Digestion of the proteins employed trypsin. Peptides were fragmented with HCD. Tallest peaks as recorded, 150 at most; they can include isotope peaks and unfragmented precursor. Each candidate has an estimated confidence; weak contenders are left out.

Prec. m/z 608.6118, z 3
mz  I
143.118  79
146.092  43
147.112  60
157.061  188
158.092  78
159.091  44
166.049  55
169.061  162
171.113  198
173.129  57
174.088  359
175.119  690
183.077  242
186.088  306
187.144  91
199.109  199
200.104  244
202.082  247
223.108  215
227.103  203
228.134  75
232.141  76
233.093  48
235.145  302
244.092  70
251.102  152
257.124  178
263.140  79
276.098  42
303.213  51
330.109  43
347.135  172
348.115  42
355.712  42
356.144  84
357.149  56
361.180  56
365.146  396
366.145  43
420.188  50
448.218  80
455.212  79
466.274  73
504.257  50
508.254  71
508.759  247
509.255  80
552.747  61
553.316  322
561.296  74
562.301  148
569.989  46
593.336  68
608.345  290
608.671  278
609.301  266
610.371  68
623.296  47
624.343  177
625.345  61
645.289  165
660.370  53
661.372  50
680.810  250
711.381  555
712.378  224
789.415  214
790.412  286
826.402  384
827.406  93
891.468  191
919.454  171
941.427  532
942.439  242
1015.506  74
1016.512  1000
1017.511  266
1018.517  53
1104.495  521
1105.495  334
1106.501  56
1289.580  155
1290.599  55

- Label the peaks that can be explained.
  y1 at 175.12, y2 at 303.21, y3 at 466.27, y4 at 553.32, y5 at 624.34, y6 at 711.38, y7 at 826.40, y8 at 941.43, y9 at 1104.50, y9^2+ at 552.75, y11 at 1289.58, y11^2+ at 645.29, y12^2+ at 680.81, b2 at 202.08, b3 at 365.15, y1-NH3 at 158.09, b3-H2O at 347.14, b3-NH3 at 348.12, a2 at 174.09, VA-CO internal at 143.12, VA internal at 171.11, GQ internal at 186.09, SY-CO internal at 223.11, VAG internal at 228.13, SY-H2O internal at 233.09, YV-CO internal at 235.15, SY internal at 251.10, AGQ internal at 257.12, YV internal at 263.14, AGQY internal at 420.19, y5 M+1 at 625.35, y6 M+1 at 712.38, y7 M+1 at 827.41, y9 M+1 at 1105.50, y9 M+2 at 1106.50

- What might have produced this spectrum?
  NSYVAGQYDDSASYKR (confidence 0.99)
Likely co-fragmented peptide: AQPEEVISEGR (2+, m/z 607.80): b2 at 200.10, y2 at 232.14, y3 at 361.18, y4 at 448.22, y5 at 561.30, y6 at 660.37, y9 at 1015.51